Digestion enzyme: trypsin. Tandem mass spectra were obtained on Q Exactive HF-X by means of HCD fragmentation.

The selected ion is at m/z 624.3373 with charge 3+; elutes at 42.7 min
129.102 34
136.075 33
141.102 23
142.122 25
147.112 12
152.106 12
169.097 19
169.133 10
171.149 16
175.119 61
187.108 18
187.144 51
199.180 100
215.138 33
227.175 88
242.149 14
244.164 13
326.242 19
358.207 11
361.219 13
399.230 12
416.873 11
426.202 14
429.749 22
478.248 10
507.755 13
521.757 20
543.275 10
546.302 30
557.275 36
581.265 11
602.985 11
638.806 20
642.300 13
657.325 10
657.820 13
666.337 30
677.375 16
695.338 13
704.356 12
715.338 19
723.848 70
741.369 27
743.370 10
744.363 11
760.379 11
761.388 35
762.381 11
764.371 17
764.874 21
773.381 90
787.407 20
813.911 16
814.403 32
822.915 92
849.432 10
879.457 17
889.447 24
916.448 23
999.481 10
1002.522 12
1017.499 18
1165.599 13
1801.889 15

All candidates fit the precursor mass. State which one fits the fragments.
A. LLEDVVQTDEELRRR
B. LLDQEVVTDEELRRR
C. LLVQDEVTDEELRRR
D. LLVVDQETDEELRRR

The answer is D, LLVVDQETDEELRRR.

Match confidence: high, 99%
Peak assignments: 175.119 = y1, 244.164 = y3++, 429.749 = y6++, 666.337 = y10++, 723.848 = y11++, 773.381 = y12++, 822.915 = y13++, 879.457 = y14++, 227.175 = b2, 326.242 = b3, 657.325 = y10-H2O++, 657.820 = y10-NH3++, 715.338 = y11-NH3++, 764.371 = y12-H2O++, 764.874 = y12-NH3++, 813.911 = y13-H2O++, 814.403 = y13-NH3++, 762.381 = b13-NH3++, 199.180 = a2
Likely co-fragmented peptide: LTPASSTHPNLHAYLQGNTQVSR/4 at m/z 623.82, with 215.138 = b2, 361.219 = y3, 761.388 = y7, 889.447 = y8, 1165.599 = y10